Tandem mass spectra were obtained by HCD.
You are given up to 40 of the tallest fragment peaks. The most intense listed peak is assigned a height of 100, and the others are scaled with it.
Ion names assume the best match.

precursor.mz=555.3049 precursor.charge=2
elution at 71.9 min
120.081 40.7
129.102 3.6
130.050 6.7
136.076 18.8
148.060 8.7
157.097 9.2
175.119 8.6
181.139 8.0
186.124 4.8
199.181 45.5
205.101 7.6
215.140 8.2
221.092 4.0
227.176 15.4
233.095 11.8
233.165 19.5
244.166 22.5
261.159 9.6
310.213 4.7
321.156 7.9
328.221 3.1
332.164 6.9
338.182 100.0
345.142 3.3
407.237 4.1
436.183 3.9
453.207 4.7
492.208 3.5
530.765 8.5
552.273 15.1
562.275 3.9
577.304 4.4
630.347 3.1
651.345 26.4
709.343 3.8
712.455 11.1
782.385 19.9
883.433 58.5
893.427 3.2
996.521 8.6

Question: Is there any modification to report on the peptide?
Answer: No modifications to list.

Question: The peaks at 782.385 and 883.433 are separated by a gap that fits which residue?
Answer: Subtraction gives 101.048, which matches the residue mass of threonine (T) (101.048).

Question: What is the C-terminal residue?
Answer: Residue: arginine (R).

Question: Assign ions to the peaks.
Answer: y1 = 175.119; y2 = 338.182; y3 = 453.207; y4 = 552.273; y5 = 651.345; y6 = 782.385; y7 = 883.433; y8 = 996.521; b2 = 227.176; b3 = 328.221; y2-NH3 = 321.156; y3-NH3 = 436.183; b3-H2O = 310.213; a2 = 199.181; int(TM-CO) = 205.101; int(LT) = 215.140; int(TM) = 233.095; int(TMV) = 332.164; immonium Y = 136.076

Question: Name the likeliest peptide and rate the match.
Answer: LLTMVVDYR
P(correct): 0.99

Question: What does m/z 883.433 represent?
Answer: m/z 883.433 is y7: the last 7 residues (TMVVDYR), charge 1+.

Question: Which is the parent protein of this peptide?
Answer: Astrocytic phosphoprotein PEA-15 (PEA15, Q15121), residues 75 to 83.

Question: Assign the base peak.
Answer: Ion: y2. m/z: 338.182. Corresponds to the last 2 residues (YR), charge 1+.

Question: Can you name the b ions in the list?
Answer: b2 and b3.